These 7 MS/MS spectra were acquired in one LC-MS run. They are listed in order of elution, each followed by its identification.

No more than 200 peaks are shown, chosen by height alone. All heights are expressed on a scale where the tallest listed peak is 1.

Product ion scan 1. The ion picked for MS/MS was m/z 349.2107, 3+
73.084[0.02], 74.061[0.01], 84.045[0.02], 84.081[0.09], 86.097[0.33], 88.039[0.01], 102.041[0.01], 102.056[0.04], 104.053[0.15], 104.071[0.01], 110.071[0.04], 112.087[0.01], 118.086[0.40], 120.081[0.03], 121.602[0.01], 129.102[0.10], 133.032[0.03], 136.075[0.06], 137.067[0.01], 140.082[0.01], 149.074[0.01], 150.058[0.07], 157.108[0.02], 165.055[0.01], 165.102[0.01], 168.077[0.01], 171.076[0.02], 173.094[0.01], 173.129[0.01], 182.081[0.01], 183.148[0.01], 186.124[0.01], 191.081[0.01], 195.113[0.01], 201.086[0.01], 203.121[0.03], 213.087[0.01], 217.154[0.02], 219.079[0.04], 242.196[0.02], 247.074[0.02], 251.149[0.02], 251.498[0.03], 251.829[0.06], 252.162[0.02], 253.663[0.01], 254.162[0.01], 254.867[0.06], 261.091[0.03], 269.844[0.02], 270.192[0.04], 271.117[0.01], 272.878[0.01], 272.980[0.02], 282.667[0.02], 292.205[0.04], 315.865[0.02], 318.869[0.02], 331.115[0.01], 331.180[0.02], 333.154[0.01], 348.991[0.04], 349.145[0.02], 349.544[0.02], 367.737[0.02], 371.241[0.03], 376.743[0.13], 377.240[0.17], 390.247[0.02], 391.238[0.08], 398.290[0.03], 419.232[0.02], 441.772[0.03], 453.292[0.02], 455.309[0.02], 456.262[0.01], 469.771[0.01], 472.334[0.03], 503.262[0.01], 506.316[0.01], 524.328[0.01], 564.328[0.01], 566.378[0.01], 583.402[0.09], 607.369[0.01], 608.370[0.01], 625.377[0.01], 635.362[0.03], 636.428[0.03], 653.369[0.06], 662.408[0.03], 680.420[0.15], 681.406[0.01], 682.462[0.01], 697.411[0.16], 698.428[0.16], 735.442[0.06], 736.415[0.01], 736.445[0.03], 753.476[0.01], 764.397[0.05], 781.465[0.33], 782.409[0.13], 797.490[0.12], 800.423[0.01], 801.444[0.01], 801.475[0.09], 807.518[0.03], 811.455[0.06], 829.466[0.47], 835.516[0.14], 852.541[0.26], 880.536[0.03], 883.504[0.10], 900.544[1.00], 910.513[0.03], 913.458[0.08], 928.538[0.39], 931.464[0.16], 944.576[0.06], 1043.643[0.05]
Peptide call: RLKGKDMVV
Assignment confidence: 0.99
Chemical formula: C45H84N14O12S
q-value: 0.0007
Protein's organism: Homo sapiens
Order not fixed by the main ion series: R1-L2
Marked peaks: 84.081 (Imm-K-NH3); 86.097 (Imm-L/I); 88.039 (Imm-D); 104.053 (Imm-M); 112.087 (Imm-R-NH3); 118.086 (y1); 217.154 (y2); 242.196 (a2); 270.192 (b2); 292.205 (b5 2+); 398.290 (b3); 455.309 (b4); 456.262 (b8-NH3 2+); 566.378 (b5-NH3); 583.402 (b5); 680.420 (b6-H2O); 681.406 (b6-NH3); 698.428 (b6); 801.475 (a7); 811.455 (b7-H2O); 829.466 (b7); 900.544 (a8); 928.538 (b8)

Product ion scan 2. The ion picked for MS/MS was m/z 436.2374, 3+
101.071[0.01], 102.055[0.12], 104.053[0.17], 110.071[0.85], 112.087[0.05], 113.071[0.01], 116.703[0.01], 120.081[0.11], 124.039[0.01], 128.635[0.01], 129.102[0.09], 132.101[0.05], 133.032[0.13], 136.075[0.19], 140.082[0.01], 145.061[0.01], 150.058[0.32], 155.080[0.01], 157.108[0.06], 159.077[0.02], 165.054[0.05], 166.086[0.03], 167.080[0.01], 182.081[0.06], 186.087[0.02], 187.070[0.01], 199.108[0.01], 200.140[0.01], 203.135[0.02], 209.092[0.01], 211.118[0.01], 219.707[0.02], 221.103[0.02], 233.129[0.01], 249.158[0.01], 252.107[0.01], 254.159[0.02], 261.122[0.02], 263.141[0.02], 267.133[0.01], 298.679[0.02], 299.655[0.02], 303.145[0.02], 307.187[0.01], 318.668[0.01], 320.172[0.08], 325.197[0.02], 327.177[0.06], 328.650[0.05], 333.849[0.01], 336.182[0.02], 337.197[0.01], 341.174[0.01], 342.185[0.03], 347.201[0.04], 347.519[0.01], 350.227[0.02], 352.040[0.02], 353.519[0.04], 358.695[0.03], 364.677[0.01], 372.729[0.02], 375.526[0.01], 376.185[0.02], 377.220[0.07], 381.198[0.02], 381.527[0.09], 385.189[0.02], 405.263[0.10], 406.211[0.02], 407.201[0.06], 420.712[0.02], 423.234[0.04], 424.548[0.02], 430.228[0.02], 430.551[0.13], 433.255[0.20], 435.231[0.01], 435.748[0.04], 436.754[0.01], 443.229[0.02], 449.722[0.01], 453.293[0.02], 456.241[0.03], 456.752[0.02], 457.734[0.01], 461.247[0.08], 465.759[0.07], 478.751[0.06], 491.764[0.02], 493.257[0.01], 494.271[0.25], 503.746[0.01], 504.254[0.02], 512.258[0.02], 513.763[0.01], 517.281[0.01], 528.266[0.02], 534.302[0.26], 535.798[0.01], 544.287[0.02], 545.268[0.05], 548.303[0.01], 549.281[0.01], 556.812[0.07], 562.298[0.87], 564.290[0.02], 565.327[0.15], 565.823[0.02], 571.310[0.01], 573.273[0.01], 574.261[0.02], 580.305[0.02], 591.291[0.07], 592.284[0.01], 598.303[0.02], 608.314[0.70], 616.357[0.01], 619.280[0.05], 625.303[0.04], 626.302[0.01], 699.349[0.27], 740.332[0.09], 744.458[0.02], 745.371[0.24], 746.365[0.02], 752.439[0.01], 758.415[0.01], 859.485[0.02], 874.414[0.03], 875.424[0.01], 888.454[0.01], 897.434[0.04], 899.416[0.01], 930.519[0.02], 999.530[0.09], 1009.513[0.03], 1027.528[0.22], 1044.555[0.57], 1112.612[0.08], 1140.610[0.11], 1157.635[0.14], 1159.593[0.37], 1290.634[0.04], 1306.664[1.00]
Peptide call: RPAKYKDANIM
Assignment confidence: 0.99
Chemical formula: C57H95N17O16S
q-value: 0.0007
Protein's organism: Homo sapiens
Order not fixed by the main ion series: R1-P2
Marked peaks: 104.053 (Imm-M); 112.087 (Imm-R-NH3); 136.075 (Imm-Y); 150.058 (y1); 254.159 (b2); 263.141 (y2); 307.187 (b3-H2O); 325.197 (b3); 372.729 (b6 2+); 430.228 (precursor-H2O 3+); 430.551 (precursor-NH3 3+); 453.293 (b4); 456.752 (b8-H2O 2+); 465.759 (b8 2+); 491.764 (y8 2+); 616.357 (b5); 744.458 (b6); 859.485 (b7); 930.519 (b8); 1027.528 (b9-NH3); 1044.555 (b9); 1140.610 (b10-NH3); 1157.635 (b10)
Probable second peptide in the scan: RYIEHNARTF (3+, m/z 436.23): 166.086 (y1); 267.133 (y2); 320.172 (b2); 423.234 (y3); 433.255 (b3); 494.271 (y4); 562.298 (b4); 608.314 (y5); 745.371 (y6); 874.414 (y7)

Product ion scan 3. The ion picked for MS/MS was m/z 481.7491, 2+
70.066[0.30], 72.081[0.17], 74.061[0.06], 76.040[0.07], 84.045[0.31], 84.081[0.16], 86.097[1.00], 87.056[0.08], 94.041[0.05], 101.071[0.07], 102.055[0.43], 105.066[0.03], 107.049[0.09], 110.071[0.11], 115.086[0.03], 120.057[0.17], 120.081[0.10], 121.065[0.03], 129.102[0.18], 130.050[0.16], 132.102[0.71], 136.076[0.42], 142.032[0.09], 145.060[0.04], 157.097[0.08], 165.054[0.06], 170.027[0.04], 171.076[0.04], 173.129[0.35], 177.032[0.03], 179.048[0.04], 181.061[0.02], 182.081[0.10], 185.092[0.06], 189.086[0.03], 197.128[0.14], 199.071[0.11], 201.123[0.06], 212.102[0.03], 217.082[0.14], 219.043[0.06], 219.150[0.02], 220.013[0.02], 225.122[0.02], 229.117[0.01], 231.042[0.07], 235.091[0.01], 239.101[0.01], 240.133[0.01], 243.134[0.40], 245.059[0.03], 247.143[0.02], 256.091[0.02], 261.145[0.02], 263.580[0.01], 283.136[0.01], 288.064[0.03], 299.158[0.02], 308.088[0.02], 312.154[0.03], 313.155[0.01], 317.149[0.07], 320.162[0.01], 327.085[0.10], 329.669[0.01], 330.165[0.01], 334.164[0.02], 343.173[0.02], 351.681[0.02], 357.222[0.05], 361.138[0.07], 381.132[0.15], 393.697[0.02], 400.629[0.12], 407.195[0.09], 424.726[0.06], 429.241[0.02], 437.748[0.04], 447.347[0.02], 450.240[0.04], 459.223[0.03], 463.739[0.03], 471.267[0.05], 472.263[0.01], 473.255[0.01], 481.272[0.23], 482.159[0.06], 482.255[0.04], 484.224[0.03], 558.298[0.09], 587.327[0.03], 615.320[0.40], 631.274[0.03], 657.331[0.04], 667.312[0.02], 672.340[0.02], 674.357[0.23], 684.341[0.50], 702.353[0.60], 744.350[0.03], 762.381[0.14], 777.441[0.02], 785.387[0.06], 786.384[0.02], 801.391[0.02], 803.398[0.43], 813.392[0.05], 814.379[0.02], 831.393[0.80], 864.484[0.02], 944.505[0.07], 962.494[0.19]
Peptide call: ISRNSGSEL
Assignment confidence: 0.99
Chemical formula: C38H67N13O16
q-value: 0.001
Protein's organism: Homo sapiens
Order not fixed by the main ion series: I1-S2
Marked peaks: 84.045 (Imm-E-H2O); 86.097 (Imm-L/I); 87.056 (Imm-N); 102.055 (Imm-E); 132.102 (y1); 145.060 (internal-SG); 173.129 (a2); 189.086 (internal-SE-CO); 199.071 (internal-SE-H2O); 201.123 (b2); 217.082 (internal-SE); 243.134 (y2-H2O); 261.145 (y2); 299.158 (b6-H2O 2+); 330.165 (y3-H2O); 351.681 (b7 2+); 357.222 (b3); 361.138 (internal-SGSE); 407.195 (b8-H2O 2+); 471.267 (b4); 558.298 (b5); 587.327 (a6); 615.320 (b6); 674.357 (a7); 684.341 (b7-H2O); 702.353 (b7); 762.381 (y7); 803.398 (a8); 813.392 (b8-H2O); 831.393 (b8); 962.494 (precursor)

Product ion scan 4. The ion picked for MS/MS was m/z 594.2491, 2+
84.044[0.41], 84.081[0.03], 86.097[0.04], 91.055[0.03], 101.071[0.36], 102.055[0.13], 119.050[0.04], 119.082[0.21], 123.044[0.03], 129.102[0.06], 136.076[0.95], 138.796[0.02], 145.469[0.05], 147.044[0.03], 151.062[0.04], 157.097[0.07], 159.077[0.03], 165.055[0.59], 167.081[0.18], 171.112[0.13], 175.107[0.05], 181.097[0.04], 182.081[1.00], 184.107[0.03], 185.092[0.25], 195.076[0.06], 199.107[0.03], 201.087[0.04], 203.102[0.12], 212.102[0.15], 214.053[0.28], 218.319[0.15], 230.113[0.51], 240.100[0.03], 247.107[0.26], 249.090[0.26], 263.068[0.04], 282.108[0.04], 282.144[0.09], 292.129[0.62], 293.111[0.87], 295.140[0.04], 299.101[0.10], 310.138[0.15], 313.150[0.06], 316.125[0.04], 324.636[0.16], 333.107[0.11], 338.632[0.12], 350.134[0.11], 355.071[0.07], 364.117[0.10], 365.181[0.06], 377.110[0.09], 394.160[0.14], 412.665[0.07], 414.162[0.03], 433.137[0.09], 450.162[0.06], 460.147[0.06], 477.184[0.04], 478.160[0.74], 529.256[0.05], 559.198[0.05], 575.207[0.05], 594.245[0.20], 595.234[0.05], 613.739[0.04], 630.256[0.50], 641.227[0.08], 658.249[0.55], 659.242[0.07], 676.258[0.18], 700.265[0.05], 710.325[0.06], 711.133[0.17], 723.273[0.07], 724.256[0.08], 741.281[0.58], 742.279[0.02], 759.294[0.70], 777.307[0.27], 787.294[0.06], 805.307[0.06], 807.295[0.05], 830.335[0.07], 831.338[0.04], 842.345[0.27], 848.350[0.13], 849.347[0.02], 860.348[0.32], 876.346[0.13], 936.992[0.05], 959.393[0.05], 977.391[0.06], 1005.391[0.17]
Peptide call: TM(ox)DNPTTTQY
Assignment confidence: 0.99
Chemical formula: C48H74N12O21S
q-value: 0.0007
Protein's organism: Homo sapiens
Order not fixed by the main ion series: T1-M2
Marked peaks: 84.044 (Imm-Q-NH3); 101.071 (Imm-Q); 136.076 (Imm-Y); 171.112 (internal-PT-CO); 175.107 (internal-TT-CO); 181.097 (internal-PT-H2O); 182.081 (y1); 184.107 (internal-NP-CO); 185.092 (b2-CH4SO); 199.107 (internal-PT); 203.102 (internal-TT); 212.102 (internal-NP); 230.113 (internal-TQ); 249.090 (b2); 263.068 (internal-M(ox)D); 292.129 (y2-H2O); 293.111 (y2-NH3); 295.140 (internal-NPT-H2O); 310.138 (y2); 313.150 (internal-NPT); 364.117 (b3); 377.110 (internal-M(ox)DN); 394.160 (y3-NH3); 414.162 (b4-CH4SO); 450.162 (a4); 460.147 (b4-H2O); 478.160 (b4); 529.256 (internal-PTTTQ); 575.207 (b5); 594.245 (precursor 2+); 658.249 (b6-H2O); 659.242 (b6-NH3); 676.258 (b6); 710.325 (y6); 759.294 (b7-H2O); 777.307 (b7); 860.348 (b8-H2O)

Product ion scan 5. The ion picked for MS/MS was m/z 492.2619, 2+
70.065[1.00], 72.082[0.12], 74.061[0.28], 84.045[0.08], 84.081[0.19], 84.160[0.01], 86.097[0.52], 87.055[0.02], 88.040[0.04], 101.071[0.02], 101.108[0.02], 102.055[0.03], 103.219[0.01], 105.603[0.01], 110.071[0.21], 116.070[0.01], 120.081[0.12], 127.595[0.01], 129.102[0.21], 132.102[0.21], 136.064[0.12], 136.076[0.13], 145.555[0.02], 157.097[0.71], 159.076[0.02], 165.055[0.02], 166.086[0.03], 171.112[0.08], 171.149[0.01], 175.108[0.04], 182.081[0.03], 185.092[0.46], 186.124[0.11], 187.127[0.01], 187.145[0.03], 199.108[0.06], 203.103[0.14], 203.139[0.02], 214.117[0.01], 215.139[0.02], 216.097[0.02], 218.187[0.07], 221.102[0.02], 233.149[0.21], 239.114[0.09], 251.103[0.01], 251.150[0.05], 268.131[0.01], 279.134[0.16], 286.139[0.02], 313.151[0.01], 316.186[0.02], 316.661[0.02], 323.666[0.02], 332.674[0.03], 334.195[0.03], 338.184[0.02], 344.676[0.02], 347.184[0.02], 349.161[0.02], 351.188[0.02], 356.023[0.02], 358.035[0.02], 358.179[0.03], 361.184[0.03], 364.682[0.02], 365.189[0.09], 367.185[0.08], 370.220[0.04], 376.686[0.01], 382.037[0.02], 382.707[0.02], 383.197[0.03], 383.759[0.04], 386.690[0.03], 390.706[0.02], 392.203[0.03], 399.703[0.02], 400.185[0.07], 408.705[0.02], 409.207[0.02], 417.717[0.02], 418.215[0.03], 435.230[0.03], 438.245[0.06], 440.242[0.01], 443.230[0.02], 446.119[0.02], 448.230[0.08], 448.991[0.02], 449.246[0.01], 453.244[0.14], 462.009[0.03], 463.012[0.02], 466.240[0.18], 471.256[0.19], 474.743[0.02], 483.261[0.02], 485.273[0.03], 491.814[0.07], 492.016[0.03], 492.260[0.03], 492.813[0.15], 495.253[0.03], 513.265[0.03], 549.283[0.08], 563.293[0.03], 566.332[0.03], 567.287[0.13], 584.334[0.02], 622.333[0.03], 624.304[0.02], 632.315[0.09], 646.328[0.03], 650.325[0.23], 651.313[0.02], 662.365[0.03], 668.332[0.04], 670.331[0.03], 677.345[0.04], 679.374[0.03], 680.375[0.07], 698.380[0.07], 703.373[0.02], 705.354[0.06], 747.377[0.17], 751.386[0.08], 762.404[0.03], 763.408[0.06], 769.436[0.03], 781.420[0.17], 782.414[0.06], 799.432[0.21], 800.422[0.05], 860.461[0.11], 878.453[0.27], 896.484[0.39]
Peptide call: SPTNIHTTL
Assignment confidence: 0.99
Chemical formula: C42H70N12O15
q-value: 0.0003
Protein's organism: Homo sapiens
Order not fixed by the main ion series: none
Marked peaks: 70.065 (Imm-P); 74.061 (Imm-T); 86.097 (Imm-L/I); 87.055 (Imm-N); 110.071 (Imm-H); 132.102 (y1); 157.097 (a2); 171.112 (internal-PT-CO); 175.108 (internal-TT-CO); 185.092 (b2); 199.108 (internal-PT); 203.103 (internal-TT); 215.139 (y2-H2O); 216.097 (internal-TN); 221.102 (internal-HT-H2O); 233.149 (y2); 239.114 (internal-HT); 251.150 (internal-IH); 268.131 (b3-H2O); 286.139 (b3); 313.151 (internal-PTN); 316.186 (y3-H2O); 316.661 (b6-H2O 2+); 334.195 (y3); 367.185 (b7-H2O 2+); 400.185 (b4); 453.244 (y4-H2O); 466.240 (internal-TNIH); 471.256 (y4); 483.261 (precursor-H2O 2+); 485.273 (a5); 492.260 (precursor 2+); 495.253 (b5-H2O); 513.265 (b5); 563.293 (internal-PTNIH); 566.332 (y5-H2O); 584.334 (y5); 622.333 (a6); 632.315 (b6-H2O); 650.325 (b6); 680.375 (y6-H2O); 698.380 (y6); 781.420 (y7-H2O); 782.414 (y7-NH3); 799.432 (y7); 896.484 (y8)

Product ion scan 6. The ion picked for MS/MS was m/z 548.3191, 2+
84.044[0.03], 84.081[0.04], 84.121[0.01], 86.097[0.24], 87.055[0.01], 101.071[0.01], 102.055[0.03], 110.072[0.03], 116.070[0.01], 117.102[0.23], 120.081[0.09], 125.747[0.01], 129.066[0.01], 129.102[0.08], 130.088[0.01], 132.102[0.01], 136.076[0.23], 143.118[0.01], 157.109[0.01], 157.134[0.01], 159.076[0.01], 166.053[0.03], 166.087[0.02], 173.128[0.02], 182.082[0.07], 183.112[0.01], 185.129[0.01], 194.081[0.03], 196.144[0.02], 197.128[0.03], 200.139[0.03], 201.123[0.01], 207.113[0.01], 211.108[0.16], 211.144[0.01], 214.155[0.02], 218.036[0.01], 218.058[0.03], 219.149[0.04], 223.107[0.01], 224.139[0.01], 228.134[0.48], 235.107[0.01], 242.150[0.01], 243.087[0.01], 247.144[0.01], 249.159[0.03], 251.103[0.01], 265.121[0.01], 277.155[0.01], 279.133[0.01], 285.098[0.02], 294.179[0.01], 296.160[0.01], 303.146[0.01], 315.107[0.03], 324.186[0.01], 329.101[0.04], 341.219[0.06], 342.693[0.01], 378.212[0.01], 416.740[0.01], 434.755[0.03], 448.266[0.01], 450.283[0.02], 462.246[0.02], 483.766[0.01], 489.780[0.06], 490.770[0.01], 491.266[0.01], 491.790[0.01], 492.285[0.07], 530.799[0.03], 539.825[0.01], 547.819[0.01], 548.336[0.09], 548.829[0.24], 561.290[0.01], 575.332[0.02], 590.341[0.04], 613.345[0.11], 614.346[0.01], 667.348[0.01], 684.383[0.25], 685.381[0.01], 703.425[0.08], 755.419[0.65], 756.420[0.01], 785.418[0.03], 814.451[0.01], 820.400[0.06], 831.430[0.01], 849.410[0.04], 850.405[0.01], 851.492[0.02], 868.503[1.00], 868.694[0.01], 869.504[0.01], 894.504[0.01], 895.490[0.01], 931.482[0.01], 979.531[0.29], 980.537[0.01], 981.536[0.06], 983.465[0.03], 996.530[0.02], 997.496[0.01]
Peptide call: VQLAAYRKF
Assignment confidence: 0.99
Chemical formula: C52H82N14O12
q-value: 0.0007
Protein's organism: Homo sapiens
Order not fixed by the main ion series: V1-Q2
Marked peaks: 84.044 (Imm-Q-NH3); 84.081 (Imm-K-NH3); 86.097 (Imm-L/I); 101.071 (Imm-Q); 120.081 (Imm-F); 136.076 (Imm-Y); 157.134 (internal-LA-CO); 166.087 (y1); 185.129 (internal-LA); 200.139 (a2); 207.113 (internal-AY-CO); 211.108 (b2-NH3); 214.155 (internal-QL-CO); 228.134 (b2); 235.107 (internal-AY); 242.150 (internal-QL); 277.155 (y2-NH3); 294.179 (y2); 341.219 (b3); 342.693 (y5 2+); 378.212 (y6 2+); 434.755 (y7 2+); 448.266 (internal-YRK); 450.283 (y3); 462.246 (internal-AAYR); 613.345 (y4); 614.346 (y4 M+1); 684.383 (y5); 685.381 (y5 M+1); 755.419 (y6); 756.420 (y6 M+1); 868.503 (y7); 869.504 (y7 M+1); 979.531 (y8-NH3); 980.537 (y8-NH3 M+1)

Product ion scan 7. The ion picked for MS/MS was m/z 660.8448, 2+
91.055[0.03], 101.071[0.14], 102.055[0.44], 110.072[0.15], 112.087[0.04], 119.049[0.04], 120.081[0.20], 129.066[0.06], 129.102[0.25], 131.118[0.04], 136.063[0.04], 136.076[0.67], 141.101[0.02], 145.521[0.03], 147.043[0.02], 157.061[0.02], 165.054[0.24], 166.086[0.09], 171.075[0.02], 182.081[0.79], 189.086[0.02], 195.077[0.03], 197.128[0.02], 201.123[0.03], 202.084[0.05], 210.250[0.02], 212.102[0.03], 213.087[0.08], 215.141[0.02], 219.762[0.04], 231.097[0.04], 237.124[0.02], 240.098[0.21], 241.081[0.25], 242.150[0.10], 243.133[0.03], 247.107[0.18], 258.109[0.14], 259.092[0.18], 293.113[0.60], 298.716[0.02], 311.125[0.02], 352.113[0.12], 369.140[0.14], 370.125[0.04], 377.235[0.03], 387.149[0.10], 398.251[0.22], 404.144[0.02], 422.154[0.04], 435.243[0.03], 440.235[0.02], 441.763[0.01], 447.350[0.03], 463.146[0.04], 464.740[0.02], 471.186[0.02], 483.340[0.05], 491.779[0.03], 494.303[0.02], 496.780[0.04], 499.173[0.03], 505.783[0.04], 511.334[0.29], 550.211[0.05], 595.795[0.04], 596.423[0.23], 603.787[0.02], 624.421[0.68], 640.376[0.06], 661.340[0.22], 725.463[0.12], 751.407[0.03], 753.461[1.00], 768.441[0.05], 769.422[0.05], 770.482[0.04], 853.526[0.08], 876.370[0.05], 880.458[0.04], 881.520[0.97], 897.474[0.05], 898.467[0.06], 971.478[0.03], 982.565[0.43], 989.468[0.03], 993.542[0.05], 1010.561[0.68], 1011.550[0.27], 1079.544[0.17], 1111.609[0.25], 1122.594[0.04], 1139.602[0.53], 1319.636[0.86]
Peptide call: IQRLIEQEEY
Assignment confidence: 0.99
Chemical formula: C58H93N15O20
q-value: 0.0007
Protein's organism: Homo sapiens
Order not fixed by the main ion series: I1-Q2
Marked peaks: 101.071 (Imm-Q); 102.055 (Imm-E); 112.087 (Imm-R-NH3); 136.076 (Imm-Y); 182.081 (y1); 215.141 (internal-IE-CO); 231.097 (internal-EE-CO); 240.098 (internal-EQ-H2O); 241.081 (internal-EE-H2O); 242.150 (b2); 243.133 (internal-IE); 258.109 (internal-EQ); 259.092 (internal-EE); 293.113 (y2-H2O); 311.125 (y2); 369.140 (internal-EQE-H2O); 377.235 (b6 2+); 387.149 (internal-EQE); 398.251 (b3); 422.154 (y3-H2O); 483.340 (a4); 494.303 (b4-NH3); 496.780 (b8-H2O 2+); 505.783 (b8 2+); 511.334 (b4); 550.211 (y4-H2O); 595.795 (y9-NH3 2+); 596.423 (a5); 624.421 (b5); 725.463 (a6); 753.461 (b6); 853.526 (a7); 881.520 (b7); 982.565 (a8); 993.542 (b8-NH3); 1010.561 (b8); 1079.544 (y8); 1111.609 (a9); 1122.594 (b9-NH3); 1139.602 (b9)

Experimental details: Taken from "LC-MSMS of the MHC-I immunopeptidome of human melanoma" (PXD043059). Sample from Homo sapiens. The sample: extract: MHC class I immunoprecipitated peptides. Enzyme: none (no digestion step). Spectra from orbitrap.